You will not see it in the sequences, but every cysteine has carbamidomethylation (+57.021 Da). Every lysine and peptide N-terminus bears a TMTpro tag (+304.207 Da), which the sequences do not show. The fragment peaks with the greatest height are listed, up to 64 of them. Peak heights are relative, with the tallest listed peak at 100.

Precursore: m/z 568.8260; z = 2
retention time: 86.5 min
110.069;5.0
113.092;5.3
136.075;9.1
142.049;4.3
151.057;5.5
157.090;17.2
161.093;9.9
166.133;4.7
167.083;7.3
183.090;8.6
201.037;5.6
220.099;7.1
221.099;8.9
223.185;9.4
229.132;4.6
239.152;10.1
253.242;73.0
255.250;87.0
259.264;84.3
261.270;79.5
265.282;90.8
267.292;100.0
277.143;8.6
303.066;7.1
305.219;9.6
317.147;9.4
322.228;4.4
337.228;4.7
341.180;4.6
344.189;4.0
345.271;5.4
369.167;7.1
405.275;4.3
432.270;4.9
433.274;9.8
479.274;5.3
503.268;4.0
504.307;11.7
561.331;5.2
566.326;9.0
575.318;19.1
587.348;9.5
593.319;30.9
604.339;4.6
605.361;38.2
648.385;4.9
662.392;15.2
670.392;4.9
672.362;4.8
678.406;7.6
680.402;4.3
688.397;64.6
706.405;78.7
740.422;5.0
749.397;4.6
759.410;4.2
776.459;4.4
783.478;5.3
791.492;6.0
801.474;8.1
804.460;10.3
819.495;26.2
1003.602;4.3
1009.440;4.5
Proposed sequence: QATTIIAD [95%]
Modified residues: only the fixed ones; Formula: C43[13C]7H86N10[15N]2O17; Calculated mass: 1135.6409 Da; Precursor error: -3.1 ppm; Neutral mass: 1135.637 Da; Specificity: one end was not made by the enzyme
Fragment annotation:
ion	m/z
a(1)	405.275
b(1)	433.274
b(2)	504.307
b(3)-H2O	587.348
b(3)	605.361
b(4)-H2O	688.397
b(4)	706.405
a(5)	791.492
b(5)-H2O	801.474
b(5)	819.495
b(7)	1003.602

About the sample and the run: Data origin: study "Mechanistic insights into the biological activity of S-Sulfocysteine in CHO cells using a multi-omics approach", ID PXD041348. The material is from Cricetulus griseus. Sample conditions: run type: fraction series; strain: CHO-K1 GS; material: cells; extract: tryptic peptides, high pH reversed-phase fraction; fraction: fraction 1. The protein sample was treated with trypsin for digestion. Instrument: timsTOF Pro.